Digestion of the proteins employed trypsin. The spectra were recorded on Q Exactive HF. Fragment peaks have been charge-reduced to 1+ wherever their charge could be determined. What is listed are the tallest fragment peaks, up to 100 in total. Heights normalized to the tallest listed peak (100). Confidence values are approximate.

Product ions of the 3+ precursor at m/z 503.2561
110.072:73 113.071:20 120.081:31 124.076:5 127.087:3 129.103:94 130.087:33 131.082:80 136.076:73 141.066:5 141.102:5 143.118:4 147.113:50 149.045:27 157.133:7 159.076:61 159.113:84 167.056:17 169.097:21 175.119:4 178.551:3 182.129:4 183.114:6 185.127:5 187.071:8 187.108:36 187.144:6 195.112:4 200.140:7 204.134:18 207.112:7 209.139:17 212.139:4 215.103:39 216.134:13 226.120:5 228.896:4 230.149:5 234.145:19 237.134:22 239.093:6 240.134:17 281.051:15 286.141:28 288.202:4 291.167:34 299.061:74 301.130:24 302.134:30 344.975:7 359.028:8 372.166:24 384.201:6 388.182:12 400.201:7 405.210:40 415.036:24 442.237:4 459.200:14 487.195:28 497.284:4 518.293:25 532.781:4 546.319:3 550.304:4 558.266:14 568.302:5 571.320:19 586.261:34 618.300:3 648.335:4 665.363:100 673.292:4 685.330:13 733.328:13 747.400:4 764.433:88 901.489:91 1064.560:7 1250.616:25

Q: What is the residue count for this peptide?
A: The peptide is 14 residues long.

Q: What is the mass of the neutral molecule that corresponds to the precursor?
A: The value is 1506.746 Da, the product of (m/z − 1.00728) and 3.

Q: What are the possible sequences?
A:
* ASVDAYHVFINGSK, probability 0.99

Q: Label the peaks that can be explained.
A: {"imm. H": 110.072, "imm. F": 120.081, "y1-H2O": 129.103, "y1-NH3": 130.087, "a2": 131.082, "imm. Y": 136.076, "b2-H2O": 141.066, "y1": 147.113, "b2": 159.076, "SV-CO internal": 159.113, "SV-H2O internal": 169.097, "DA internal": 187.071, "SV internal": 187.108, "HV-CO internal": 209.139, "VD internal": 215.103, "y2-H2O": 216.134, "a3": 230.149, "y2": 234.145, "HV internal": 237.134, "b3-H2O": 240.134, "VDA internal": 286.141, "y3": 291.167, "YH internal": 301.130, "SVD internal": 302.134, "AYH internal": 372.166, "HVF internal": 384.201, "y4-NH3": 388.182, "YHV internal": 400.201, "y4": 405.210, "DAYH internal": 487.195, "HVFI internal": 497.284, "y5": 518.293, "y9²⁺": 532.781, "y10²⁺": 568.302, "y6-NH3": 648.335, "y6": 665.363, "y7-NH3": 747.400, "y7": 764.433, "y8": 901.489, "y9": 1064.560, "y11": 1250.616}

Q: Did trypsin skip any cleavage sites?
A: No.

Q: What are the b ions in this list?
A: b2.

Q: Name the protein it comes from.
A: Biotin carboxylase (BJF96_g3229, A0AA44WMY0), residues 636 to 649; number of other genes with the same peptide: 1.